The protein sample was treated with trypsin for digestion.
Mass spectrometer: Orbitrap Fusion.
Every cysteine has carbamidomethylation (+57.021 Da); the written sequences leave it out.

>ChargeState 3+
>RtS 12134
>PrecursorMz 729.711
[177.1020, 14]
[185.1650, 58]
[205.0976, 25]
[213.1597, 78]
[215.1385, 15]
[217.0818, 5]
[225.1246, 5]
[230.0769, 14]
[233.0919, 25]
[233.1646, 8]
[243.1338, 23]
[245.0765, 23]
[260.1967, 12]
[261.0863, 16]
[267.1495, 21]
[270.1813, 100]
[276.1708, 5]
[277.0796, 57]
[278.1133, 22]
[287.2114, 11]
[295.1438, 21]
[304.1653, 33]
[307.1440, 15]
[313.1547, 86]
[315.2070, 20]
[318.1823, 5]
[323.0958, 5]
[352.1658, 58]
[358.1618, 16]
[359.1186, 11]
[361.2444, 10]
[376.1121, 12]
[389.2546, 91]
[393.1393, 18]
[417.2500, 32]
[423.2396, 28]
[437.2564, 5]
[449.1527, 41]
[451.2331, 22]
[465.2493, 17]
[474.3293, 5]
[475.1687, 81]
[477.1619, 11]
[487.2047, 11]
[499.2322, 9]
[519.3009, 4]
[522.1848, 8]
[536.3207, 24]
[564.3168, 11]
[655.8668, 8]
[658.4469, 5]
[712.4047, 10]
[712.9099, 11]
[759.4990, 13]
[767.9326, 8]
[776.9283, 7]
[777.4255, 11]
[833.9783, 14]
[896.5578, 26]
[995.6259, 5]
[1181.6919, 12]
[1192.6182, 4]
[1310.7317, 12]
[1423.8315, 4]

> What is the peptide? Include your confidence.
YNDELELEDAVHTALLTLK
Estimated confidence: very high

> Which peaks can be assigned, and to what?
260.1967 y2, 361.2444 y3, 474.3293 y4, 658.4469 y6, 759.4990 y7, 896.5578 y8, 995.6259 y9, 1181.6919 y11, 1310.7317 y12, 655.8668 y12 2+, 1423.8315 y13, 712.4047 y13 2+, 776.9283 y14 2+, 278.1133 b2, 393.1393 b3, 522.1848 b4, 767.9326 y14-H2O 2+, 261.0863 b2-NH3, 376.1121 b3-NH3, 712.9099 y13 2+ isotope, 777.4255 y14 2+ isotope

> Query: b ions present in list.
b2, b3 and b4.

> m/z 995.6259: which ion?
For m/z 995.6259, the assignment is y9: the last 9 residues (VHTALLTLK), charge 1+.

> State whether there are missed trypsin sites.
It has none.